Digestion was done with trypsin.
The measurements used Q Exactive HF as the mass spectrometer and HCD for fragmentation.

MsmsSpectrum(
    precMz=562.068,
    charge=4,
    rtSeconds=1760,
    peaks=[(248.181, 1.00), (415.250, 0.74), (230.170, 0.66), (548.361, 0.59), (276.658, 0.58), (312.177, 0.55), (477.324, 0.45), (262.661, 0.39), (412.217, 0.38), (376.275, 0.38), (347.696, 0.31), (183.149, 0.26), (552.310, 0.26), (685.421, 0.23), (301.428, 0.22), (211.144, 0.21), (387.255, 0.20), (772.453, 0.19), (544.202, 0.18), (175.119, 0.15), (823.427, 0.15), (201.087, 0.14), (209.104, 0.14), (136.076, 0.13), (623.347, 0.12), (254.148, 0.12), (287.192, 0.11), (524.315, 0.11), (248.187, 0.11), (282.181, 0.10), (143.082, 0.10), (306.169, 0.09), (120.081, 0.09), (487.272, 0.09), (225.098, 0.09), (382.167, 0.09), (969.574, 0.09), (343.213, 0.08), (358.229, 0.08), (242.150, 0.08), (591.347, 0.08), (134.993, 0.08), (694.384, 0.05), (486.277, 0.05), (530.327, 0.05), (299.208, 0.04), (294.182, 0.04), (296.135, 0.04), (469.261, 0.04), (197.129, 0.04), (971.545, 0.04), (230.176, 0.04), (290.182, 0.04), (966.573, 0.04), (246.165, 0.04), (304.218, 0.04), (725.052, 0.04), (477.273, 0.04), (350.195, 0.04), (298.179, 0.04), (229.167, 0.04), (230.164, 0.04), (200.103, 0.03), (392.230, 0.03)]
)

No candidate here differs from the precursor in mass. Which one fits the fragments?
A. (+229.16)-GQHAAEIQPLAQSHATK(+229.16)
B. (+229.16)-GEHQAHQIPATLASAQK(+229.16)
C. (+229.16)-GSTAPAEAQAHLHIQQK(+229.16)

The answer is A. The number of matched b and y ions is 19 for A, 2 for B and 2 for C.

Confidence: confident
What each peak is: 143.082 is internal AA | 183.149 is internal PL-CO | 200.103 is internal AQ | 201.087 is internal AE | 209.104 is internal HA | 211.144 is internal PL | 225.098 is internal SH | 230.170 is cleaved tag | 242.150 is internal IQ | 276.658 is b_3^2+ | 282.181 is internal PLA | 287.192 is b_1 | 296.135 is internal SHA | 312.177 is b_4^2+ | 343.213 is y_4^2+ | 347.696 is b_5^2+ | 376.275 is y_1 | 387.255 is a_2 | 412.217 is b_6^2+ | 415.250 is b_2 | 477.273 is y_7-H2O^2+ | 477.324 is y_2 | 486.277 is y_7^2+ | 524.315 is a_3 | 548.361 is y_3 | 552.310 is b_3 | 591.347 is y_9^2+ | 623.347 is b_4 | 685.421 is y_4 | 694.384 is b_5 | 772.453 is y_5 | 823.427 is b_6 | 971.545 is y_7